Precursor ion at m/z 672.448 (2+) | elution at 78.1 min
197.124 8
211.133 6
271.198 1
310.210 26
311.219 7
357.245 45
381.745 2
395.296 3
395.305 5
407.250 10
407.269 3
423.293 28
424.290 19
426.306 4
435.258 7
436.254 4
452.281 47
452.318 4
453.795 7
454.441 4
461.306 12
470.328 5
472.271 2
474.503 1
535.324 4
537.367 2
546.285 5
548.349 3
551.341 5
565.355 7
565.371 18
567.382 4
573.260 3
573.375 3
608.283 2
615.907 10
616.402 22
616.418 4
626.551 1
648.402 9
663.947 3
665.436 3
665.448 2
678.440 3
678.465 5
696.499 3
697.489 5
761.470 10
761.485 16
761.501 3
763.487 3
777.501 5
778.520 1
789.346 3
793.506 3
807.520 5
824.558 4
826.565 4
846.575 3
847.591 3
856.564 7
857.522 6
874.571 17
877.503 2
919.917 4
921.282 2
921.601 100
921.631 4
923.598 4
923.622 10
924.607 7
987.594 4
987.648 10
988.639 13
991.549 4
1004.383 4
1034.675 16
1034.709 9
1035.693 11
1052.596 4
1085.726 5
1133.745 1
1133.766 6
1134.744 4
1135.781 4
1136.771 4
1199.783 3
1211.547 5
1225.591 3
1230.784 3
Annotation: y3 +PIK = 357.245, y4 +I = 470.328, y6 +LI = 696.499, y7 +Q = 824.558, y8 +P = 921.601, y8++ = 461.306, y9 +L = 1034.675, y10 +V = 1133.766, y10++ = 567.382, y11++ +P = 615.907, b3 +LPV = 310.210, b4 +L = 423.293, b6 +PQ = 648.402, b7 +L = 761.485, b8 +I = 874.571, b9 +I = 987.648, y4-H2O = 452.318, y7-NH3 = 807.520, b8-H2O = 856.564, a4 = 395.296, a8 = 846.575, p-NH3++ = 663.947, int. LPQL = 452.281, int. PVLPQ = 535.324, int. PQLII = 565.371
Suggested sequence: LPVLPQLIIPIK
Match confidence: 50%
Other possibilities: LPVIPQLIIPIK - 50%

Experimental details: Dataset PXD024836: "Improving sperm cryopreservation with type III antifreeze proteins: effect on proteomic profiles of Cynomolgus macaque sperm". Conditions of this sample: organism: Macaca fascicularis; material: sperm. The peptides result from digestion with trypsin. The mass spectrometer was timsTOF Pro.